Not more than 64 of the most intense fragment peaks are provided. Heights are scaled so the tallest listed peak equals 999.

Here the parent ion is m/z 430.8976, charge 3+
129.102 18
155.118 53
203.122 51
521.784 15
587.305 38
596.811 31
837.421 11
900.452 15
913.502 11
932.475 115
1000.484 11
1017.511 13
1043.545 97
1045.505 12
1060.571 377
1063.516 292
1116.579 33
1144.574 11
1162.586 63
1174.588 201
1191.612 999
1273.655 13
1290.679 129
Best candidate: VMFQRRYYK
Reliability: very strong, 99%
Also possible: none close
Elemental formula: C60H91N17O13S
Calculated mass: 1289.6703 Da
Matched intensity: 74%
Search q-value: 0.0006
Source protein: Stearoyl-CoA desaturase (SCD, O00767)
Position in protein: 211-219
Organism: Homo sapiens
Ion assignments:
129.102 18 y1-H2O
155.118 53 none
203.122 51 a2
521.784 15 none
587.305 38 none
596.811 31 none
837.421 11 none
900.452 15 none
913.502 11 y6
932.475 115 none
1000.484 11 none
1017.511 13 none
1043.545 97 y7-NH3
1045.505 12 none
1060.571 377 y7
1063.516 292 none
1116.579 33 a8
1144.574 11 b8
1162.586 63 none
1174.588 201 y8-NH3
1191.612 999 y8
1273.655 13 none
1290.679 129 precursor

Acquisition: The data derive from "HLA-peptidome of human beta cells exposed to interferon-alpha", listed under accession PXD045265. In terms of species, the sample is from Homo sapiens. The sample: strain: ECN90 beta-cell line; material: pancreatic beta cells; treatment: interferon-alpha; fraction: odd HPLC fractions pool. Protease treatment was omitted before the peptides were measured. Measured on Q Exactive HF.